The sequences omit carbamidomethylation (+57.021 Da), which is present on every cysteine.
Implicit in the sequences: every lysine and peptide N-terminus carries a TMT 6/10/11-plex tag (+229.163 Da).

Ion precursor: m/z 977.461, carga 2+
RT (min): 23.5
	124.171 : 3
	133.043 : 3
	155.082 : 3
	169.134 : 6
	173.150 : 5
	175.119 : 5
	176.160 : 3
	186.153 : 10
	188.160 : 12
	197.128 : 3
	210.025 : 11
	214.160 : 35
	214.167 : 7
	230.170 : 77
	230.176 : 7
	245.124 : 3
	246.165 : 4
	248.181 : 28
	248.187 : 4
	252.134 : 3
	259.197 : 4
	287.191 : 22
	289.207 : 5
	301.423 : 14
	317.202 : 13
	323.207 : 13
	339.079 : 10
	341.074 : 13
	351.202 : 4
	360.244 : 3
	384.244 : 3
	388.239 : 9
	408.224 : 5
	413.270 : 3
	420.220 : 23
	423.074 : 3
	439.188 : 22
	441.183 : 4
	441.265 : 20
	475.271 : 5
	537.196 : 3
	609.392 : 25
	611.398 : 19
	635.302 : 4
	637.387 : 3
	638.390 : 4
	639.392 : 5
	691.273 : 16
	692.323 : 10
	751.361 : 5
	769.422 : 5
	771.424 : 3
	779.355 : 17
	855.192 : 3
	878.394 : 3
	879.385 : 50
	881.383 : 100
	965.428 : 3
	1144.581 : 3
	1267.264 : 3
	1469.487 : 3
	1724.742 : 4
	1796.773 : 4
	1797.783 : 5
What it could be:
1. SASCGSPLSGNTGEGTSR, 0.90
Modified residues: only the fixed ones; Chemical formula: C73[13C]4H129N24[15N]O32S; Matched intensity: 26%; Backbone bonds with an ion: 10 of 17; From protein: Ral guanine nucleotide dissociation stimulator-like 2 (Rgl2, Q61193); Residues: 617-634; Neutral mass: 1952.907 Da; Residues the ladder does not order: P7-L8, G10-E14, G15-S17
Fragment assignments: y1 at 175.12, y4 at 420.22, y9 at 878.39, y10 at 965.43, b1 at 317.20, b2 at 388.24, b3 at 475.27, b4 at 635.30, b5 at 692.32, b6 at 779.36, y2-17 at 245.12, a1 at 289.21, a2 at 360.24, a6 at 751.36, Imm-C(cam) at 133.04, cleaved tag at 230.17

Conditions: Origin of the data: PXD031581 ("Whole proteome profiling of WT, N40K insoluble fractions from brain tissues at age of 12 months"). The sample analysed here came from Mus musculus. The protease here was trypsin. Tandem mass spectra were obtained on Q Exactive HF by means of HCD fragmentation.